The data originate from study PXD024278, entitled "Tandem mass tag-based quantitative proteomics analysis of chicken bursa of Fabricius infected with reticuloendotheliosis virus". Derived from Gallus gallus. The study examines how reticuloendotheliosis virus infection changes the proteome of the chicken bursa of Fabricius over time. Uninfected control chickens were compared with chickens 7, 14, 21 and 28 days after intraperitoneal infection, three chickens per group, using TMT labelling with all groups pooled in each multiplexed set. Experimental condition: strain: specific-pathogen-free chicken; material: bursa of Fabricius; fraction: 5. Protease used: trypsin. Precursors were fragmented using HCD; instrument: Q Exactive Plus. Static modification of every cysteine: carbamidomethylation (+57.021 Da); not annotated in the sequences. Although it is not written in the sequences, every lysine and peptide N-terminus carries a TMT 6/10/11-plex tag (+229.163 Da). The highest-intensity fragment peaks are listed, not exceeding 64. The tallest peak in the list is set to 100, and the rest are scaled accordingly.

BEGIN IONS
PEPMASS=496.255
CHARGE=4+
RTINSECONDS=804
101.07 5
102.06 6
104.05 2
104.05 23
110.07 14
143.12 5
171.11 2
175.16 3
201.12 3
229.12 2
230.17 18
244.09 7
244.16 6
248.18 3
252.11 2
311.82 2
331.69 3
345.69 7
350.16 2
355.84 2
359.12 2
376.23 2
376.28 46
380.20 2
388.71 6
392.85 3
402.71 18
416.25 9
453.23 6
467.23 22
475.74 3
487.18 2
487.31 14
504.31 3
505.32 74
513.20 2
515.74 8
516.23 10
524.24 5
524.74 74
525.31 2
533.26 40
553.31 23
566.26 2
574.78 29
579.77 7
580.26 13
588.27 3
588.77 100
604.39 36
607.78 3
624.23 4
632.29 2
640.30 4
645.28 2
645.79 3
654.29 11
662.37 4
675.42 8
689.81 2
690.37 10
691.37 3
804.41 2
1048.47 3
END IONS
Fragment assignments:
| m/z | ion |
|---|---|
| 376.28 | y(1) |
| 505.32 | y(2) |
| 604.39 | y(3) |
| 675.42 | y(4) |
| 416.25 | b(1) |
| 553.31 | b(2) |
| 690.37 | b(3) |
| 345.69 | b(3) 2+ |
| 804.41 | b(4) |
| 402.71 | b(4) 2+ |
| 467.23 | b(5) 2+ |
| 311.82 | b(5) 3+ |
| 1048.47 | b(6) |
| 524.74 | b(6) 2+ |
| 350.16 | b(6) 3+ |
| 588.77 | b(7) 2+ |
| 392.85 | b(7) 3+ |
| 654.29 | b(8) 2+ |
| 689.81 | b(9) 2+ |
| 487.31 | y(2)-H2O |
| 244.16 | y(2)-H2O 2+ |
| 515.74 | b(6)-H2O 2+ |
| 516.23 | b(6)-NH3 2+ |
| 579.77 | b(7)-H2O 2+ |
| 580.26 | b(7)-NH3 2+ |
| 645.28 | b(8)-H2O 2+ |
| 525.31 | a(2) |
| 662.37 | a(3) |
| 143.12 | int(AV-CO) |
| 171.11 | int(AV) |
| 201.12 | int(VE-CO) |
| 229.12 | int(VE) |
| 244.09 | int(NE) |
| 252.11 | int(HN) |
| 359.12 | int(NED) |
| 487.18 | int(NEDQ) |
| 101.07 | immonium Q |
| 102.06 | immonium E |
| 104.05 | immonium M |
| 110.07 | immonium H |
| 230.17 | intact tag |
| 645.79 | b(8)-H2O 2+ iso1 |
Proposed sequence: WHHNEDQMAVEK [confident]
Mods: only the fixed ones
Calculated monoisotopic mass: 1980.9882 Da
Intensity explained: 82%
Bonds covered: 11 of 11